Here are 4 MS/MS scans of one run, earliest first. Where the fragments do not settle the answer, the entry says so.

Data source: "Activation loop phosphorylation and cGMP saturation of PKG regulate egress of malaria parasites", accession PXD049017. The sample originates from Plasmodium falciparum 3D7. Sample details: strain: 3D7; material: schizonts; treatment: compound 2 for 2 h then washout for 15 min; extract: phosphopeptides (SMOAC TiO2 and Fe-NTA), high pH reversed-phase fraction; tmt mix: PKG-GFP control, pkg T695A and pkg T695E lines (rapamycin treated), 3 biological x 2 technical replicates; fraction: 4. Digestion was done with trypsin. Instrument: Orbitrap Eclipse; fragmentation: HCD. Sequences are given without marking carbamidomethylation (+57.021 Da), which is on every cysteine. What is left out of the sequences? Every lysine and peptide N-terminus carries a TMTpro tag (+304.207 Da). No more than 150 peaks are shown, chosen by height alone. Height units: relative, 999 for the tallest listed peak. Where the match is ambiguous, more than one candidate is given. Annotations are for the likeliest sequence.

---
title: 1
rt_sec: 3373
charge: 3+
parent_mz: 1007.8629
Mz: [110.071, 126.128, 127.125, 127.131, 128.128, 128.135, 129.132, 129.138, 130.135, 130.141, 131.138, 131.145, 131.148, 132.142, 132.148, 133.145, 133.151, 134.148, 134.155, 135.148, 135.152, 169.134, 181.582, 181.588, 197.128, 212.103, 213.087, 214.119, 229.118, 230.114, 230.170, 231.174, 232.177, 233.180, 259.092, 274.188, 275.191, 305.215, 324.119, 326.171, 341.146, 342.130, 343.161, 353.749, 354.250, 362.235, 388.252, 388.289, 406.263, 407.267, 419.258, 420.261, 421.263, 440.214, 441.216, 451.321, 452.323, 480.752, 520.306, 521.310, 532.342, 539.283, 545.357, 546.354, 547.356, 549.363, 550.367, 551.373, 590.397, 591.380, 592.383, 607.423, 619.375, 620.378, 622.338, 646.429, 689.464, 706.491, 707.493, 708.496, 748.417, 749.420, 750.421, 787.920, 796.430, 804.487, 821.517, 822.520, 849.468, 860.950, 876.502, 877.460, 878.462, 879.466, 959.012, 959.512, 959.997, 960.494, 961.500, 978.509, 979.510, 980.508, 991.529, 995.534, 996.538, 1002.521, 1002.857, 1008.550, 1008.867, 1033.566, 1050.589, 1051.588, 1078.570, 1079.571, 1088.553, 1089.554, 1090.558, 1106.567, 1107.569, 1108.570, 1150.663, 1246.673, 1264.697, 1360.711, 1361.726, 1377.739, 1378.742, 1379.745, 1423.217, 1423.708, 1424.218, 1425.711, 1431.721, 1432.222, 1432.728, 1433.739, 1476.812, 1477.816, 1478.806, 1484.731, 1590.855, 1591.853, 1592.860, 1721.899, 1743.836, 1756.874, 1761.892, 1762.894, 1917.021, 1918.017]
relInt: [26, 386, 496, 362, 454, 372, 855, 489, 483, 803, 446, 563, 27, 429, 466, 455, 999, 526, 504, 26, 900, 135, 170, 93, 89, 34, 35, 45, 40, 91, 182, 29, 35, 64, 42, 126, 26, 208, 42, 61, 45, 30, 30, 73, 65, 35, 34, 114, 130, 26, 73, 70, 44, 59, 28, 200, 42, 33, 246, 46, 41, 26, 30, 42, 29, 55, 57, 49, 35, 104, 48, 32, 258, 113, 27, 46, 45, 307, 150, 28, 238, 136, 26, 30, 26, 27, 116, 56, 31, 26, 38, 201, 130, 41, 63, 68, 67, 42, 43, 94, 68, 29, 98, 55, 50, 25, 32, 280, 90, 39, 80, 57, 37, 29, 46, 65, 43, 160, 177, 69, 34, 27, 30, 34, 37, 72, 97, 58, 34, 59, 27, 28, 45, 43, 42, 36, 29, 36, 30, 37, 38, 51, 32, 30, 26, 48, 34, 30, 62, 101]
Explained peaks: 126.128 -> reporter; 127.125 -> reporter; 127.131 -> reporter; 128.128 -> reporter; 128.135 -> reporter; 129.132 -> reporter; 129.138 -> reporter; 130.135 -> reporter; 130.141 -> reporter; 131.138 -> reporter; 131.145 -> reporter; 131.148 -> reporter; 132.142 -> reporter; 132.148 -> reporter; 133.145 -> reporter; 133.151 -> reporter; 134.148 -> reporter; 134.155 -> reporter; 135.148 -> reporter; 135.152 -> reporter; 169.134 -> internal-PV-CO; 197.128 -> internal-PV; 212.103 -> internal-TQ-H2O; 214.119 -> internal-NV; 229.118 -> internal-VE; 230.114 -> internal-TQ; 259.092 -> internal-EE; 305.215 -> whole tag; 326.171 -> internal-PVE; 343.161 -> internal-NVE; 353.749 -> y3²⁺; 354.250 -> y3²⁺ 13C; 406.263 -> b1; 407.267 -> b1 13C; 440.214 -> internal-PVEN; 441.216 -> internal-PVEN 13C; 451.321 -> y1; 452.323 -> y1 13C; 520.306 -> b2; 521.310 -> b2 13C; 539.283 -> internal-PVENV; 590.397 -> y2-NH3; 591.380 -> a3; 592.383 -> a3 13C; 607.423 -> y2; 619.375 -> b3; 620.378 -> b3 13C; 689.464 -> y3-NH3; 706.491 -> y3; 707.493 -> y3 13C; 708.496 -> y3 13C2; 748.417 -> b4; 749.420 -> b4 13C; 750.421 -> b4 13C2; 804.487 -> y4-NH3; 821.517 -> y4; 822.520 -> y4 13C; 849.468 -> a5; 877.460 -> b5; 878.462 -> b5 13C; 879.466 -> b5 13C2; 978.509 -> b6; 979.510 -> b6 13C; 980.508 -> b6 13C2; 1033.566 -> y6-NH3; 1050.589 -> y6; 1051.588 -> y6 13C; 1078.570 -> a7; 1079.571 -> a7 13C; 1088.553 -> b7-H2O; 1106.567 -> b7; 1107.569 -> b7 13C; 1108.570 -> b7 13C2; 1246.673 -> y8-NH3; 1360.711 -> y9-NH3; 1361.726 -> y9-NH3 13C; 1377.739 -> y9; 1378.742 -> y9 13C; 1379.745 -> y9 13C2; 1431.721 -> b10; 1432.728 -> b10 13C; 1433.739 -> b10 13C2; 1476.812 -> y10; 1477.816 -> y10 13C; 1590.855 -> y11; 1591.853 -> y11 13C; 1592.860 -> y11 13C2
Peptide: TNVEETQPVENVNNVNDDVRK
ID confidence: 99%
Modified residues: only the fixed ones; Elemental formula: C114[13C]14H211N33[15N]4O46; Bond coverage: 15 of 20; Protein's organism: Plasmodium falciparum; Observed mass: 3020.567 Da

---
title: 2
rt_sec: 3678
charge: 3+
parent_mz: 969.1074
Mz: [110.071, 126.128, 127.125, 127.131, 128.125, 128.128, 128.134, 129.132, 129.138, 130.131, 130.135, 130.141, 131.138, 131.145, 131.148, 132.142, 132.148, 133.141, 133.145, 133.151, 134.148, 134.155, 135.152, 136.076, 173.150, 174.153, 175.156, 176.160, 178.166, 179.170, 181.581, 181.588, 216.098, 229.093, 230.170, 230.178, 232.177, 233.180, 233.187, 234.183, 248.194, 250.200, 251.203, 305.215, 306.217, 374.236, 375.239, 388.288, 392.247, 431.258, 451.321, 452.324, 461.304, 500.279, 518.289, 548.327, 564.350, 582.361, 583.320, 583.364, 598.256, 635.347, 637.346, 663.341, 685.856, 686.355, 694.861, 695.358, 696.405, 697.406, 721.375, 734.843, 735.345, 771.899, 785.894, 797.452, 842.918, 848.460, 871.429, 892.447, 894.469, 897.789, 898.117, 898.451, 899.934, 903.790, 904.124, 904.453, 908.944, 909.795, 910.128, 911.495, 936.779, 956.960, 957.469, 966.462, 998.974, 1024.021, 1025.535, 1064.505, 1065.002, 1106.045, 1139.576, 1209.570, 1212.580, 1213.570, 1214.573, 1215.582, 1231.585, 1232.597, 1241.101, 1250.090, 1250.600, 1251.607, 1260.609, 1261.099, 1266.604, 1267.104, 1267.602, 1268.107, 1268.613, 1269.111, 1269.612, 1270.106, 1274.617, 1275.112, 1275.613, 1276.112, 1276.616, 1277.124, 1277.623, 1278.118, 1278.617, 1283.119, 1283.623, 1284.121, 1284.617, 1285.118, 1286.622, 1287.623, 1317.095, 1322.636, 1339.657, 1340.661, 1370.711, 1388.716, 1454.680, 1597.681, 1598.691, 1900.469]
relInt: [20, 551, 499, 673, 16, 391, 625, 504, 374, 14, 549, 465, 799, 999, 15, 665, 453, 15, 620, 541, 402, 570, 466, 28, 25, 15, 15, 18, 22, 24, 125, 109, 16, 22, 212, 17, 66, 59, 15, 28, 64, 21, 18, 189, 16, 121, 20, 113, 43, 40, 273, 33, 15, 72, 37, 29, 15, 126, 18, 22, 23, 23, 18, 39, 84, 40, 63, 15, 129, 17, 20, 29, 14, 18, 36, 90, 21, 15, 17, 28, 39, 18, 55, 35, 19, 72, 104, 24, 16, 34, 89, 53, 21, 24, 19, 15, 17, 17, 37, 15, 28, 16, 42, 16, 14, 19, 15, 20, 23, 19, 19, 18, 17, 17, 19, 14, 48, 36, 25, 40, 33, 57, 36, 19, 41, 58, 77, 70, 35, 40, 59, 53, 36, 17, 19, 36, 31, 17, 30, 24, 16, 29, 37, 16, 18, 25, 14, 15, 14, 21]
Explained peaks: 126.128 -> reporter; 127.125 -> reporter; 127.131 -> reporter; 128.125 -> reporter; 128.128 -> reporter; 128.134 -> reporter; 129.132 -> reporter; 129.138 -> reporter; 130.131 -> reporter; 130.135 -> reporter; 130.141 -> reporter; 131.138 -> reporter; 131.145 -> reporter; 131.148 -> reporter; 132.142 -> reporter; 132.148 -> reporter; 133.141 -> reporter; 133.145 -> reporter; 133.151 -> reporter; 134.148 -> reporter; 134.155 -> reporter; 135.152 -> reporter; 136.076 -> imm(Y); 305.215 -> whole tag; 306.217 -> whole tag 13C; 431.258 -> b2-H3PO4; 451.321 -> y1; 452.324 -> y1 13C; 564.350 -> y2-H2O; 582.361 -> y2; 583.364 -> y2 13C; 598.256 -> b3-H3PO4; 696.405 -> y3; 697.406 -> y3 13C; 734.843 -> b7-H3PO4²⁺; 735.345 -> b7-H3PO4²⁺ 13C; 797.452 -> y4; 871.429 -> internal-YKCD; 894.469 -> y5-NH3; 911.495 -> y5; 1024.021 -> y12²⁺; 1025.535 -> y6; 1139.576 -> y7; 1322.636 -> y9-NH3; 1339.657 -> y9; 1340.661 -> y9 13C; 1454.680 -> y10; 1597.681 -> y11-NH3; 1598.691 -> y11-NH3 13C
Peptide: S(ph)GS(ph)YKCDAENNNTNMK
ID confidence: 55%
Competing matches: S(ph)GSY(ph)KCDAENNNTNMK (prob. 30%); SGS(ph)Y(ph)KCDAENNNTNMK (prob. 15%)
These differ only in where the modification sits.
Protein's organism: Plasmodium falciparum; Observed mass: 2904.300 Da

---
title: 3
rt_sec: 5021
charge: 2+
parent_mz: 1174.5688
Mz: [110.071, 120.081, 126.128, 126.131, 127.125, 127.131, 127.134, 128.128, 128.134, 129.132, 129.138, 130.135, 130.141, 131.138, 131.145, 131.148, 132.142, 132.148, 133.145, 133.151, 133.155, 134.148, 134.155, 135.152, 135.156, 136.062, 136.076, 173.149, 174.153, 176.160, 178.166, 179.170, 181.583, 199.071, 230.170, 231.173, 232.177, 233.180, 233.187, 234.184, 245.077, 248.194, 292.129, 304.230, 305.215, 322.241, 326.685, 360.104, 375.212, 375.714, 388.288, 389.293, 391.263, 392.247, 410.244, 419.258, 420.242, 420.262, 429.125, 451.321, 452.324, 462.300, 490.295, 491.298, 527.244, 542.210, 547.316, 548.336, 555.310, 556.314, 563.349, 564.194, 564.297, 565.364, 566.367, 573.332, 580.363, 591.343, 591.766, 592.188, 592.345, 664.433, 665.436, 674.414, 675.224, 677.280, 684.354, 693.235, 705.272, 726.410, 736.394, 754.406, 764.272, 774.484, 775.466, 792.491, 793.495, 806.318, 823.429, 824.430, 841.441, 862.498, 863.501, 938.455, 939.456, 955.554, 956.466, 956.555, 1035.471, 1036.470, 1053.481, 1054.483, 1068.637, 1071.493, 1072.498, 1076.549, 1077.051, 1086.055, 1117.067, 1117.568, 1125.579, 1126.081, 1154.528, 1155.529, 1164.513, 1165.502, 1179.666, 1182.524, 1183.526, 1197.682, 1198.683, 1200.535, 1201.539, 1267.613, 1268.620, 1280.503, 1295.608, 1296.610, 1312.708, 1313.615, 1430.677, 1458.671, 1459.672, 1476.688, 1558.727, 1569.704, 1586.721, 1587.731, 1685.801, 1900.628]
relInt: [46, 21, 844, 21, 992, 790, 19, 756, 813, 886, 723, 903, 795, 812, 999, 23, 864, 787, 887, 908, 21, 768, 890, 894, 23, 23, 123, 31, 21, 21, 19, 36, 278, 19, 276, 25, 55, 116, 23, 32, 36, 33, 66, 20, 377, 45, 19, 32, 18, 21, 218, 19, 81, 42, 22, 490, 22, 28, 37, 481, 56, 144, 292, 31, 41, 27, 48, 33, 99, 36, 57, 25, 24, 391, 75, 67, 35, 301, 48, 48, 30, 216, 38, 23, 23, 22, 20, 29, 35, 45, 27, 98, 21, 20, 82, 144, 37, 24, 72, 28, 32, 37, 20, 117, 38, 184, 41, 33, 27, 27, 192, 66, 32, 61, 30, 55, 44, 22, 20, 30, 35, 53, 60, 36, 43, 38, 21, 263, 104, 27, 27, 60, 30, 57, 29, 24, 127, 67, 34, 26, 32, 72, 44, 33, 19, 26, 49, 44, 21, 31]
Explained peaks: 126.128 -> reporter; 126.131 -> reporter; 127.125 -> reporter; 127.131 -> reporter; 127.134 -> reporter; 128.128 -> reporter; 128.134 -> reporter; 129.132 -> reporter; 129.138 -> reporter; 130.135 -> reporter; 130.141 -> reporter; 131.138 -> reporter; 131.145 -> reporter; 131.148 -> reporter; 132.142 -> reporter; 132.148 -> reporter; 133.145 -> reporter; 133.151 -> reporter; 133.155 -> reporter; 134.148 -> reporter; 134.155 -> reporter; 135.152 -> reporter; 135.156 -> reporter; 136.076 -> imm(Y); 245.077 -> internal-DE; 292.129 -> internal-YQ; 305.215 -> whole tag; 360.104 -> internal-DDE; 391.263 -> a1; 419.258 -> b1; 420.262 -> b1 13C; 451.321 -> y1; 452.324 -> y1 13C; 462.300 -> a2; 490.295 -> b2; 491.298 -> b2 13C; 548.336 -> y2-NH3; 563.349 -> a3; 565.364 -> y2; 566.367 -> y2 13C; 573.332 -> b3-H2O; 591.343 -> b3; 592.345 -> b3 13C; 664.433 -> y3; 665.436 -> y3 13C; 726.410 -> a4; 736.394 -> b4-H2O; 754.406 -> b4; 774.484 -> y4-H2O; 775.466 -> y4-NH3; 792.491 -> y4; 793.495 -> y4 13C; 823.429 -> b5-H3PO4; 824.430 -> b5-H3PO4 13C; 938.455 -> b6-H3PO4; 939.456 -> b6-H3PO4 13C; 955.554 -> y5; 956.555 -> y5 13C; 1053.481 -> b7-H3PO4; 1054.483 -> b7-H3PO4 13C; 1068.637 -> y6; 1125.579 -> p-H3PO4²⁺; 1126.081 -> p-H3PO4²⁺ 13C; 1179.666 -> y7-H2O; 1182.524 -> b8-H3PO4; 1183.526 -> b8-H3PO4 13C; 1197.682 -> y7; 1198.683 -> y7 13C; 1280.503 -> b8; 1295.608 -> b9-H3PO4; 1296.610 -> b9-H3PO4 13C; 1312.708 -> y8; 1458.671 -> b10-H3PO4; 1459.672 -> b10-H3PO4 13C; 1586.721 -> b11-H3PO4; 1587.731 -> b11-H3PO4 13C; 1685.801 -> b12-H3PO4
Peptide: NATYS(ph)DDEIYQVNK
ID confidence: 99%
Modified residues: phosphorylation on S5; Elemental formula: C87[13C]14H157N20[15N]4O37P; Bond coverage: 12 of 13; Protein's organism: Plasmodium falciparum; Observed mass: 2347.123 Da

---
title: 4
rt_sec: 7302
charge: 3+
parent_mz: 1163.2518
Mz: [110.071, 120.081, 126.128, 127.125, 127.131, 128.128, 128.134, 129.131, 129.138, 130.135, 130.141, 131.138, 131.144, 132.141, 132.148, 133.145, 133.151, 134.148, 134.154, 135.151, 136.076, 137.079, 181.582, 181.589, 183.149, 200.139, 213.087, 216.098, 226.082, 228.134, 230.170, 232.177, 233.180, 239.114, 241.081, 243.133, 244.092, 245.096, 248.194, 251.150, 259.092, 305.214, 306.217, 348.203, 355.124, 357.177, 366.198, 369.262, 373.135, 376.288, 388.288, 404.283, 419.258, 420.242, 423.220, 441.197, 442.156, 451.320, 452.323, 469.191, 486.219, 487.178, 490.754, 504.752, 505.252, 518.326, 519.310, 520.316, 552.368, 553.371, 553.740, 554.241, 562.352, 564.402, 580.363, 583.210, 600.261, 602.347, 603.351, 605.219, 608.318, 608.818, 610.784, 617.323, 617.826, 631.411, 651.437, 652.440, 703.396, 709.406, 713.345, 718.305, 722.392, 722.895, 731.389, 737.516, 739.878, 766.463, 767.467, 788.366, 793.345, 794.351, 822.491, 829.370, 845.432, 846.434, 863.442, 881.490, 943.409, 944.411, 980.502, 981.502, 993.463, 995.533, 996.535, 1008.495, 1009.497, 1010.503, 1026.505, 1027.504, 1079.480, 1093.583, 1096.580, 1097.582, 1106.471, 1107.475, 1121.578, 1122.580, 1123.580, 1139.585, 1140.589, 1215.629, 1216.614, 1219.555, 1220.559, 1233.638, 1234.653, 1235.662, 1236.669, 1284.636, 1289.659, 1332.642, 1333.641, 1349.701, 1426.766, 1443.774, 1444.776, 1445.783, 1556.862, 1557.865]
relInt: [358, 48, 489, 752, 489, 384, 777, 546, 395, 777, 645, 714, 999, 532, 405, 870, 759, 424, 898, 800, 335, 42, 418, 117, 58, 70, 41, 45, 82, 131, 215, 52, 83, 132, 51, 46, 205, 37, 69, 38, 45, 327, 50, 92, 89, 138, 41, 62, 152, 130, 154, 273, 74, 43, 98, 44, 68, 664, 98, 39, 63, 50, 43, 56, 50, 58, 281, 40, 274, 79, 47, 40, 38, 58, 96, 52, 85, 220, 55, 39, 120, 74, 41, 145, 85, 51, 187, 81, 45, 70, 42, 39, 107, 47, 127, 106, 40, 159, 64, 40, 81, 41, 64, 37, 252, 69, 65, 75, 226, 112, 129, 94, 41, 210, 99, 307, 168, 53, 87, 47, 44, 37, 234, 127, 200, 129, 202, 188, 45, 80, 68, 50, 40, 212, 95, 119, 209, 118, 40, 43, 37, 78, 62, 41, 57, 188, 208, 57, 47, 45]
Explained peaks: 110.071 -> imm(H); 126.128 -> reporter; 127.125 -> reporter; 127.131 -> reporter; 128.128 -> reporter; 128.134 -> reporter; 129.131 -> reporter; 129.138 -> reporter; 130.135 -> reporter; 130.141 -> reporter; 131.138 -> reporter; 131.144 -> reporter; 132.141 -> reporter; 132.148 -> reporter; 133.145 -> reporter; 133.151 -> reporter; 134.148 -> reporter; 134.154 -> reporter; 135.151 -> reporter; 136.076 -> imm(Y); 137.079 -> imm(Y) 13C; 200.139 -> internal-LN-CO; 216.098 -> internal-TN; 226.082 -> internal-EN-H2O; 228.134 -> internal-LN; 239.114 -> internal-HT; 241.081 -> internal-EE-H2O; 244.092 -> internal-EN; 245.096 -> internal-EN 13C; 251.150 -> internal-LH; 259.092 -> internal-EE; 305.214 -> whole tag; 306.217 -> whole tag 13C; 348.203 -> internal-PLH; 355.124 -> internal-NEE-H2O; 357.177 -> internal-LNE; 373.135 -> internal-NEE; 376.288 -> a1; 404.283 -> b1; 451.320 -> y1; 452.323 -> y1 13C; 486.219 -> internal-LNEE; 487.178 -> internal-NEEN; 519.310 -> b2; 520.316 -> b2 13C; 552.368 -> y2; 553.371 -> y2 13C; 602.347 -> b3-H3PO4; 603.351 -> b3-H3PO4 13C; 608.318 -> y8-H2O²⁺; 608.818 -> y8-H2O²⁺ 13C; 617.323 -> y8²⁺; 617.826 -> y8²⁺ 13C; 651.437 -> y3; 652.440 -> y3 13C; 722.392 -> y10²⁺; 722.895 -> y10²⁺ 13C; 731.389 -> b4-H3PO4; 766.463 -> y4; 767.467 -> y4 13C; 829.370 -> b4; 845.432 -> b5-H3PO4; 846.434 -> b5-H3PO4 13C; 881.490 -> y5; 943.409 -> b5; 944.411 -> b5 13C; 995.533 -> y6; 996.535 -> y6 13C; 1008.495 -> b6-H3PO4; 1009.497 -> b6-H3PO4 13C; 1010.503 -> b6-H3PO4 13C2; 1096.580 -> y7; 1097.582 -> y7 13C; 1106.471 -> b6; 1107.475 -> b6 13C; 1121.578 -> b7-H3PO4; 1122.580 -> b7-H3PO4 13C; 1123.580 -> b7-H3PO4 13C2; 1215.629 -> y8-H2O; 1216.614 -> y8-NH3; 1219.555 -> b7; 1220.559 -> b7 13C; 1233.638 -> y8; 1234.653 -> b8-H3PO4; 1235.662 -> b8-H3PO4 13C; 1236.669 -> b8-H3PO4 13C2; 1332.642 -> b8; 1333.641 -> b8 13C; 1443.774 -> y10; 1444.776 -> y10 13C; 1445.783 -> y10 13C2; 1556.862 -> y11; 1557.865 -> y11 13C
Peptide: VDT(ph)ENYILNEENILPLHTNDDVTK
ID confidence: 99%
Modified residues: phosphorylation on T3; Elemental formula: C137[13C]14H242N33[15N]4O54P; Bond coverage: 17 of 23; Protein's organism: Plasmodium falciparum; Observed mass: 3486.734 Da